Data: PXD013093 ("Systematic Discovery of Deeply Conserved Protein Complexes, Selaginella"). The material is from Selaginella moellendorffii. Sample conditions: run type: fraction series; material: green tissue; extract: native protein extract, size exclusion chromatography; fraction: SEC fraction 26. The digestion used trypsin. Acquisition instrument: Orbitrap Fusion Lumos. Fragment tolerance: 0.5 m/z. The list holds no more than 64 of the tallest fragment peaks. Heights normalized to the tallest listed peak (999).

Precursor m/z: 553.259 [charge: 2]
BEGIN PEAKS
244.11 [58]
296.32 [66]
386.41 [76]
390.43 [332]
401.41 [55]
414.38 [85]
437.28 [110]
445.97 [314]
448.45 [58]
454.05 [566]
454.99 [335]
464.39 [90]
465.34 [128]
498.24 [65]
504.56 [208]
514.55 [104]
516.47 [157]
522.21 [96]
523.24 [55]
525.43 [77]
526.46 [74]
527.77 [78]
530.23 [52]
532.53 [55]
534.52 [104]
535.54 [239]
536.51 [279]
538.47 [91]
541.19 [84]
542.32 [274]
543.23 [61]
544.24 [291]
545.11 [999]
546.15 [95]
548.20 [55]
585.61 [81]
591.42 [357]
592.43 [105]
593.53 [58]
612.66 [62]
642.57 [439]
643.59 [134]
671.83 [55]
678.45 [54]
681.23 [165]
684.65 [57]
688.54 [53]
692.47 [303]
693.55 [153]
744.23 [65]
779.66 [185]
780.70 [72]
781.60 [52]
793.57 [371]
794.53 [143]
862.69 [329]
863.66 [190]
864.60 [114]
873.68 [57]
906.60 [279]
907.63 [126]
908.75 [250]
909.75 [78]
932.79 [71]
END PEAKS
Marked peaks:
ion	m/z
y(4)+	464.39
y(6)+ +DL	692.47
y(8)+ +GI	862.69
b(2)+ +DQ	244.11
b(4)+ +GI	414.38
b(6)+ +DL	642.57
a(4)+	386.41
b(6)+ iso1	643.59
y(6)+ iso1	693.55
y(8)+ iso1	863.66
Top hit: DQGIDLSSDR [75%]
Precursor neutral mass: 1104.503 Da